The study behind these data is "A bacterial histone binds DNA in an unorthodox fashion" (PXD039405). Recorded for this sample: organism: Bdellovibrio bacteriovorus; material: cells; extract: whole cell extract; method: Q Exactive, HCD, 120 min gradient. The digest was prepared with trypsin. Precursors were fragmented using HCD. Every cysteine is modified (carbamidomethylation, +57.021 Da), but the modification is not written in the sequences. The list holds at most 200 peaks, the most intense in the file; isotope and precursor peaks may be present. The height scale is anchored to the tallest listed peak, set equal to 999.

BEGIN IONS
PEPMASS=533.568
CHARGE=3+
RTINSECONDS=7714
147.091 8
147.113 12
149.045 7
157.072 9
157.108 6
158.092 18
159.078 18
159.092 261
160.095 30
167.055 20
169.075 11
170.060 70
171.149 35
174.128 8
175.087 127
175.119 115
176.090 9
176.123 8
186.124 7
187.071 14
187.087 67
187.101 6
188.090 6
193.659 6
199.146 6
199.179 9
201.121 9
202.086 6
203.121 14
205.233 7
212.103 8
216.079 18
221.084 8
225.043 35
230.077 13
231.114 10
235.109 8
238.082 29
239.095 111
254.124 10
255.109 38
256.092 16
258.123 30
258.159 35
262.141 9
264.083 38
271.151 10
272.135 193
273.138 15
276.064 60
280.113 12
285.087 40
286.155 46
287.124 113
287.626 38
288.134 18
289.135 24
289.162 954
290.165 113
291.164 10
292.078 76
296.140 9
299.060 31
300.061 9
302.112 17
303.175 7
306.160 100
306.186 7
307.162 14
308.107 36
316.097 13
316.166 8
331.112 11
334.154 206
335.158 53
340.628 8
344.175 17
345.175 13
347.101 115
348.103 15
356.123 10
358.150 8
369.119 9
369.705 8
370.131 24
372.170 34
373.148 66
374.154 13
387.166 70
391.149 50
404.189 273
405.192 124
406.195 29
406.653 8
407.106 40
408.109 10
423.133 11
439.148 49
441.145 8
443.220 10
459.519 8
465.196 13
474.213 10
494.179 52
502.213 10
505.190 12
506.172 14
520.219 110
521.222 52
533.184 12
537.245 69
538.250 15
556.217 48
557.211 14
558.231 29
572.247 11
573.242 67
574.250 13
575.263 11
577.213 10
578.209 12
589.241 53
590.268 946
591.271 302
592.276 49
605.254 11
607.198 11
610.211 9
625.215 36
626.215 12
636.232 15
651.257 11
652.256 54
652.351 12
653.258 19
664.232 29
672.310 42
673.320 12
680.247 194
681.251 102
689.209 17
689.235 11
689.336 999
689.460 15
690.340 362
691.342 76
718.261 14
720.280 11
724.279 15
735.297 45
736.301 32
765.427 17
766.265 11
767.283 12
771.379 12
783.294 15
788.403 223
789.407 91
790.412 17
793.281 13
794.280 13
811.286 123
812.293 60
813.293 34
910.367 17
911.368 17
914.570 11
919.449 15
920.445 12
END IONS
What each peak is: 175.119 y1 +R | 289.162 y2 +N | 404.189 y3 +D | 590.268 y4 +W | 689.336 y5 +V | 788.403 y6 +V | 919.449 y7 +M | 334.154 b2 +FW | 520.219 b4 +AD | 680.247 b5 +C | 811.286 b6 +M | 910.367 b7 +V | 157.108 y1-H2O | 158.092 y1-NH3 | 271.151 y2-H2O | 272.135 y2-NH3 | 387.166 y3-NH3 | 573.242 y4-NH3 | 287.124 y4-NH3(2+) | 672.310 y5-NH3 | 771.379 y6-NH3 | 589.241 y9-NH3(2+) | 502.213 b4-H2O | 793.281 b6-H2O | 306.160 a2 | 652.256 a5 | 783.294 a6 | 159.078 int AD-CO | 171.149 int VV-CO | 187.071 int AD | 199.146 int VV | 203.121 int MV-CO | 230.077 int DN | 231.114 int MV | 258.123 int WA | 258.159 int VW-CO | 264.083 int CM-CO | 276.064 int DC | 286.155 int VW | 292.078 int CM | 302.112 int WD | 347.101 int ADC | 373.148 int WAD | 391.149 int CMV | 407.106 int DCM | 506.172 int DCMV | 533.184 int WADC | 159.092 imm W | 160.095 imm W iso1 | 176.123 y1 iso1 | 273.138 y2-NH3 iso1 | 287.626 y4-NH3(2+) iso1 | 290.165 y2 iso1 | 307.162 a2 iso1 | 335.158 b2 iso1 | 348.103 int ADC iso1 | 374.154 int WAD iso1 | 405.192 y3 iso1 | 406.195 y3 iso2 | 408.109 int DCM iso1 | 521.222 b4 iso1 | 574.250 y4-NH3 iso1 | 591.271 y4 iso1 | 592.276 y4 iso2 | 653.258 a5 iso1 | 673.320 y5-NH3 iso1 | 681.251 b5 iso1 | 690.340 y5 iso1 | 691.342 y5 iso2 | 789.407 y6 iso1 | 790.412 y6 iso2 | 794.280 b6-H2O iso1 | 812.293 b6 iso1 | 813.293 b6 iso2 | 911.368 b7 iso1 | 920.445 y7 iso1
Best match: FWADCMVVWDNR (almost certain)
Elemental formula: C72H99N19O19S2
Monoisotopic mass: 1597.6806 Da
Intensity explained: 81%
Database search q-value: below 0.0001
Organism: Bdellovibrio bacteriovorus
Observed mass: 1597.682 Da
Order not fixed by the main ion series: F1-W2, A3-D4